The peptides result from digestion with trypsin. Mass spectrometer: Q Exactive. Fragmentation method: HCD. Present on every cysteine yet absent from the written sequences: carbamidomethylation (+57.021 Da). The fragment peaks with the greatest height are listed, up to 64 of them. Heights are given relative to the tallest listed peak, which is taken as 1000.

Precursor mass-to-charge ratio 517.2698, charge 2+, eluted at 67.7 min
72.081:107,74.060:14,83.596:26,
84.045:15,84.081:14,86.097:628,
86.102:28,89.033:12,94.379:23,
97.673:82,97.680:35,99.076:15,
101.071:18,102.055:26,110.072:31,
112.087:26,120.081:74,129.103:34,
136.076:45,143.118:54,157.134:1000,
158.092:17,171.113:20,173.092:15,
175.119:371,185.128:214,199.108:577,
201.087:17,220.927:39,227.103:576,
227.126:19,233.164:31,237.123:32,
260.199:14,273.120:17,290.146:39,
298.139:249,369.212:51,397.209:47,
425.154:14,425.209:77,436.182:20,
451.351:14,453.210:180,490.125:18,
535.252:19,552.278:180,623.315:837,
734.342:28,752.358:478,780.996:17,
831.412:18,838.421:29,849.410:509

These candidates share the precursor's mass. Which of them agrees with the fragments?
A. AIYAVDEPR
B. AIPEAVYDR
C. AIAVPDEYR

Option B: AIPEAVYDR. Matched b and y fragment ions: 4 for A, 9 for B and 4 for C.

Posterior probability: 0.99
Annotation: y1 at 175.119, y2 at 290.146, y3 at 453.210, y4 at 552.278, y5 at 623.315, y6 at 752.358, y7 at 849.410, y7 2+ at 425.209, b2 at 185.128, y1-NH3 at 158.092, y2-NH3 at 273.120, y3-NH3 at 436.182, y4-NH3 at 535.252, y6-H2O at 734.342, a2 at 157.134, internal AV-CO at 143.118, internal AV at 171.113, internal EA-CO at 173.092, internal PE-CO at 199.108, internal EA at 201.087, internal PE at 227.103, internal PEA at 298.139, internal PEAV at 397.209, Imm-V at 72.081, Imm-E-H2O at 84.045, Imm-L/I at 86.097, Imm-E at 102.055, Imm-R-NH3 at 112.087, Imm-Y at 136.076